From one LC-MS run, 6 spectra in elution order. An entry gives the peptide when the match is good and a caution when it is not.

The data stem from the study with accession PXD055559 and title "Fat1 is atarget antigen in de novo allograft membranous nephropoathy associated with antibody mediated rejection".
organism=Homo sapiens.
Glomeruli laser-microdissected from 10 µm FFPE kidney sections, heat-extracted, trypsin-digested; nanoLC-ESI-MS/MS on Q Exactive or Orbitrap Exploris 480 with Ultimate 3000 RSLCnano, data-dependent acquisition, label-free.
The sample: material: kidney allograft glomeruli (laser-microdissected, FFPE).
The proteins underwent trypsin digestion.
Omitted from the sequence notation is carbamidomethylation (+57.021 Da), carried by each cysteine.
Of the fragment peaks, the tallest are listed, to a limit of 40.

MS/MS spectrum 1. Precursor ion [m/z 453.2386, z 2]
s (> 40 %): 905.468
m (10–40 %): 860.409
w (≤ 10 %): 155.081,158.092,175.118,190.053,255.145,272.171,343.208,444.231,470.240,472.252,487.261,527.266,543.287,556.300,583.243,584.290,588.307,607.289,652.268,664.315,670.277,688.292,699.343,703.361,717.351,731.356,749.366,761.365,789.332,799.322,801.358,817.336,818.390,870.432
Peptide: GR(me2)GGGGGGFR, probable
Mods: dimethylation on R2 | Monoisotopic mass: 904.4627 Da | Precursor neutral mass: 904.463 Da
Labelled peaks:
175.12 y1
607.29 y7
664.32 y8
470.24 b6
527.27 b7
584.29 b8
731.36 b9
158.09 y1-NH3
703.36 a9
444.23 parent-H2O++
905.47 parent

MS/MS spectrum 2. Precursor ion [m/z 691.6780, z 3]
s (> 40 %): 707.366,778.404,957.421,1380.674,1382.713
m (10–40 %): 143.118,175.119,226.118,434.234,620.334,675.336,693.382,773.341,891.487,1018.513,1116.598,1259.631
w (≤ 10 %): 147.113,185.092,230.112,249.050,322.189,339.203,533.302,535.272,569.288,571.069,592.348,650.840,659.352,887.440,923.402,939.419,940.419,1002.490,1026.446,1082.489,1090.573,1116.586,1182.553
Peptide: KAN(deam)NSQEPSPQLASSVASTR, uncertain or KANN(deam)SQEPSPQLASSVASTR, uncertain or KANNSQ(deam)EPSPQLASSVASTR, outside chance
The site of the modification is ambiguous.
Protein: PDZ and LIM domain protein 5 (PDLIM5, Q96HC4) | Residues: 305-324 | Taxon: Homo sapiens | Precursor neutral mass: 2072.012 Da
Labelled peaks under the best match:
175.12 y1
434.23 y4
533.30 y5
620.33 y6
707.37 y7
778.40 y8
891.49 y9
1116.60 y11
650.84 y13++
773.34 b7
957.42 b9
939.42 b9-H2O
185.09 internal PS
226.12 internal PQ
339.20 internal PQL
940.42 b9-H2O 13C

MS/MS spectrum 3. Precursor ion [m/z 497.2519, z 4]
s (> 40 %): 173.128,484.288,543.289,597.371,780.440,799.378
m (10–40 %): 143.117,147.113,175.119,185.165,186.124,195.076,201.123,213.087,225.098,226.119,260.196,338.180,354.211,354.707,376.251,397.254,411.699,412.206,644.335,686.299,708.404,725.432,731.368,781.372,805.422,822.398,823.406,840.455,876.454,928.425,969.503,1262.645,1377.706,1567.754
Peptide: no confident match
Precursor neutral mass: 1984.978 Da

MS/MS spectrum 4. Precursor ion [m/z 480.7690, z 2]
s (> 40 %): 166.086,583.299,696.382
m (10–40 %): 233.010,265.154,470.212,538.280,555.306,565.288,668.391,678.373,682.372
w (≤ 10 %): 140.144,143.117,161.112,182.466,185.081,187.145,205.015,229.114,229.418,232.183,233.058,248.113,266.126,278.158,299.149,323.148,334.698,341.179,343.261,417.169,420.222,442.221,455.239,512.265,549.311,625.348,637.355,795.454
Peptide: AGHGFLLVF, secure
Mods: none | Monoisotopic mass: 959.5229 Da | Protein: Ras-related protein R-Ras (RRAS, P10301) | Residues: 100-108 | Taxon: Homo sapiens | Precursor neutral mass: 959.523 Da
Labelled peaks:
166.09 y1
265.15 y2
266.13 b3
323.15 b4
470.21 b5
583.30 b6
696.38 b7
795.45 b8
248.11 b3-H2O
565.29 b6-H2O
678.37 b7-H2O
442.22 a5
555.31 a6
668.39 a7
455.24 internal HGFL

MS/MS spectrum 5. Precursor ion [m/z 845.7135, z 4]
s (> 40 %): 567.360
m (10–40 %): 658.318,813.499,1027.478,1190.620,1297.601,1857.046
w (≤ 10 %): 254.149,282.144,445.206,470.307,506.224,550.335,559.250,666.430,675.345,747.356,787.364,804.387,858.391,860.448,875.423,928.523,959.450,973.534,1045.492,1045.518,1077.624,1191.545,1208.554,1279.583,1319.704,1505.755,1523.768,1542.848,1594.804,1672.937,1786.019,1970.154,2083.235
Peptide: unassigned
Precursor neutral mass: 3378.825 Da

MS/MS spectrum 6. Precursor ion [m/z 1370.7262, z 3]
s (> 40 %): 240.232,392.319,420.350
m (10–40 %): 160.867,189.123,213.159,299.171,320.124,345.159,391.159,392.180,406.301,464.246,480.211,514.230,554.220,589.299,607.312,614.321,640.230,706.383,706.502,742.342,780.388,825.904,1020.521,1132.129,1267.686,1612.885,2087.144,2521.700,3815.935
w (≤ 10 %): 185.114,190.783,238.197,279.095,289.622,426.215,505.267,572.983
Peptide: LVSYSGVLFFLKQQSQFLCLAVQEGSLVLLYDFGAGL, uncertain
Precursor neutral mass: 4109.157 Da
Labelled peaks:
189.12 y2
464.25 y5
742.34 y7
1267.69 y12
213.16 b2
607.31 b6
706.38 b7
299.17 y4-H2O
589.30 b6-H2O
320.12 internal DFG
345.16 internal CLA
391.16 internal DFGA
392.18 internal LYD
505.27 internal LLYD